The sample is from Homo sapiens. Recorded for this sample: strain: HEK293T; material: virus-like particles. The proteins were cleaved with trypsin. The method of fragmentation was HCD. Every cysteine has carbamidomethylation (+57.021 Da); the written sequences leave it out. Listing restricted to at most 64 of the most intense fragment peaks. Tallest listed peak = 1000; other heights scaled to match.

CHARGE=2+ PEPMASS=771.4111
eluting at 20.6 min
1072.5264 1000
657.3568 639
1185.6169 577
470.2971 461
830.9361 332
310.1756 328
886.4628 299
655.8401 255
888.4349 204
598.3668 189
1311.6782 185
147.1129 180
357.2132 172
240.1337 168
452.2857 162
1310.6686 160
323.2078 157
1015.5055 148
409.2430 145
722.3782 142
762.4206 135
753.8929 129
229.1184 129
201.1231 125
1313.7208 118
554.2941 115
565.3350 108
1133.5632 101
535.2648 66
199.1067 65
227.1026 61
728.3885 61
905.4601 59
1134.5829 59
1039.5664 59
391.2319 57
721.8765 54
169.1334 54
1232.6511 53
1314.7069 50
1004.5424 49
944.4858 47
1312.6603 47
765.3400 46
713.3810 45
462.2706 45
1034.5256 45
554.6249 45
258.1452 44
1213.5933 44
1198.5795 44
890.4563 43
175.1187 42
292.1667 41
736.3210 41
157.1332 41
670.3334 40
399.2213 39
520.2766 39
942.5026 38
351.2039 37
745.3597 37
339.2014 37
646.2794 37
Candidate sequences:
1. VEKIGEGTYGVVYK	0.99
Modified residues: none | Elemental formula: C71H112N16O22 | Theoretical neutral mass: 1540.8137 Da | Intensity explained: 63% | Neutral mass: 1540.808 Da | Order taken from the database: none
Peak labels: 147.1129 -> y1 | 201.1231 -> a2 | 229.1184 -> b2 | 240.1337 -> internal-EK-H2O | 258.1452 -> internal-EK | 292.1667 -> y2-H2O | 310.1756 -> y2 | 339.2014 -> b3-H2O | 357.2132 -> b3 | 391.2319 -> y3-H2O | 409.2430 -> y3 | 452.2857 -> b4-H2O | 470.2971 -> b4 | 565.3350 -> y5 | 657.3568 -> y12^2 | 713.3810 -> b7 | 721.8765 -> y13^2 | 728.3885 -> y6 | 762.4206 -> parent-H2O^2 | 886.4628 -> y8 | 1015.5055 -> y9 | 1034.5256 -> b10 | 1072.5264 -> y10 | 1133.5632 -> b11 | 1185.6169 -> y11 | 1232.6511 -> b12 | 1313.7208 -> y12